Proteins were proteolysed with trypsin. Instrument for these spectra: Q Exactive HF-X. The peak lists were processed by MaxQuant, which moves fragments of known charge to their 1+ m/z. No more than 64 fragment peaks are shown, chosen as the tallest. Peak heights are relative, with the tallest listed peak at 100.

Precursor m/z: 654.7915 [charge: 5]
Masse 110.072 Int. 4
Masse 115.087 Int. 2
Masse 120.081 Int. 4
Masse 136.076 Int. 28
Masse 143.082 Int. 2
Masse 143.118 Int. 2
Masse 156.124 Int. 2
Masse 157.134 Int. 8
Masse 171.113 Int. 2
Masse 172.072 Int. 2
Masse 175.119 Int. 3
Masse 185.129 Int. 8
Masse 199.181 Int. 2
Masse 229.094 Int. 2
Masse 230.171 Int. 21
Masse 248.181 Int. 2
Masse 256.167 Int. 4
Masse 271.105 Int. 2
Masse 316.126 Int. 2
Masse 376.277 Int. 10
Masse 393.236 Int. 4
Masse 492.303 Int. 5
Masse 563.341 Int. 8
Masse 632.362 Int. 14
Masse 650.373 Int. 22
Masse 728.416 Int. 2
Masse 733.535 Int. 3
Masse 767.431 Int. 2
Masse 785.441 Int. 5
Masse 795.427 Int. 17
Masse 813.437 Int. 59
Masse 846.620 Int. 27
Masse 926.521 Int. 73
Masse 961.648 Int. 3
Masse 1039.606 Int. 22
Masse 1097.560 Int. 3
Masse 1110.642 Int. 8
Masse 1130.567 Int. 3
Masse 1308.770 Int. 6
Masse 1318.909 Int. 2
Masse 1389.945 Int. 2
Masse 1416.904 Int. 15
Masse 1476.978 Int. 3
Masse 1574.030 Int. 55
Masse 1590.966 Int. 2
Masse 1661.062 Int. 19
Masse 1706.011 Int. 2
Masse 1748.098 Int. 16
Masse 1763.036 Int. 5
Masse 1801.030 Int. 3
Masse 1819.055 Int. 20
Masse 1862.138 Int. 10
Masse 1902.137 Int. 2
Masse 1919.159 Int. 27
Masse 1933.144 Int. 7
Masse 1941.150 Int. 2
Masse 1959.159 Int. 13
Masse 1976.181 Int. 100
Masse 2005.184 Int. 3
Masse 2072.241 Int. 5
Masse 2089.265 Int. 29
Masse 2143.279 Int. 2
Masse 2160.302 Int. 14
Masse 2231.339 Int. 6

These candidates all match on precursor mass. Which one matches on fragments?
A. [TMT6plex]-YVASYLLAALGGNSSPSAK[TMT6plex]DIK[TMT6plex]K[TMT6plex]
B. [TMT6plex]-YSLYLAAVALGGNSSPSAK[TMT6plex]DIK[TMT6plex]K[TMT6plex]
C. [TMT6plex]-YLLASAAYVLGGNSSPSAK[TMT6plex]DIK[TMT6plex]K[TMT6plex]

A. b and y ions matched in the spectrum: 24 for A, 17 for B and 15 for C.

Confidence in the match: 0.99
Marked peaks: 115.087 internal AA-CO, 136.076 Y immonium, 143.082 internal AA, 143.118 internal VA-CO, 157.134 internal LA-CO, 171.113 internal VA, 172.072 internal GN, 185.129 internal LA, 229.094 internal GGN, 230.171 cleaved tag, 256.167 internal LAA, 316.126 internal GGNS, 376.277 y1, 393.236 b1, 492.303 b2, 563.341 b3, 632.362 b4-H2O, 650.373 b4, 728.416 internal PSAK[TMT6plex]D, 733.535 y2, 785.441 a5, 795.427 b5-H2O, 813.437 b5, 846.620 y3, 926.521 b6, 961.648 y4, 1039.606 b7, 1110.642 b8, 1318.909 y5, 1389.945 y6, 1476.978 y7, 1574.030 y8, 1661.062 y9, 1748.098 y10, 1862.138 y11, 1902.137 y12-NH3, 1919.159 y12, 1959.159 y13-NH3, 1976.181 y13, 2072.241 y14-NH3, 2089.265 y14, 2143.279 y15-NH3, 2160.302 y15, 2231.339 y16